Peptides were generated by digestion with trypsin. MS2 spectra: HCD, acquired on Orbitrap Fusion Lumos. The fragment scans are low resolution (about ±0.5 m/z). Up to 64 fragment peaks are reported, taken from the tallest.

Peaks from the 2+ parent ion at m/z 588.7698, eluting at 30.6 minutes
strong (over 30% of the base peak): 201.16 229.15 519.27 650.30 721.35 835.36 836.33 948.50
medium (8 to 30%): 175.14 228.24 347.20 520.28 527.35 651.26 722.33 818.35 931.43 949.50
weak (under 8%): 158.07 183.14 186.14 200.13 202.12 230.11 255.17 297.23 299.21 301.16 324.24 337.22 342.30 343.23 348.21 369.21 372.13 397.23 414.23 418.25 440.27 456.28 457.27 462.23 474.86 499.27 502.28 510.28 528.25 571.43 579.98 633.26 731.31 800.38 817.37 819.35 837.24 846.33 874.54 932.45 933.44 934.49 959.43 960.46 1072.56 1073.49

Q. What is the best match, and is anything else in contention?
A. DIINAMGDGDR (confidence 0.99)

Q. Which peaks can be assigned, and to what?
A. {"y1-17": 158.07, "y1": 175.14, "a2": 201.16, "b2": 229.15, "b3-18": 324.24, "b3": 342.30, "y3": 347.20, "b4": 456.28, "y4": 462.23, "y9^2": 474.86, "y5-17": 502.28, "b5-17": 510.28, "y5": 519.27, "y5 13C": 520.28, "b5": 527.35, "b5 13C": 528.25, "prec-18^2": 579.98, "y6": 650.30, "y6 13C": 651.26, "y7": 721.35, "y7 13C": 722.33, "y8-18": 817.37, "y8-17": 818.35, "y8-17 13C": 819.35, "y8": 835.36, "y8 13C": 836.33, "y9-17": 931.43, "y9-17 13C": 932.45, "y9": 948.50, "y9 13C": 949.50}

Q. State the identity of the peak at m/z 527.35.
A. m/z 527.35 is labelled b5, which refers to the first 5 residues (DIINA), charge 1+.

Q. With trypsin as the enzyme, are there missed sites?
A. No missed cleavages.

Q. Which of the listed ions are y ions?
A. y1, y3, y4, y5, y6, y7, y8 and y9.

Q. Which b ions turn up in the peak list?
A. b2, b3, b4 and b5.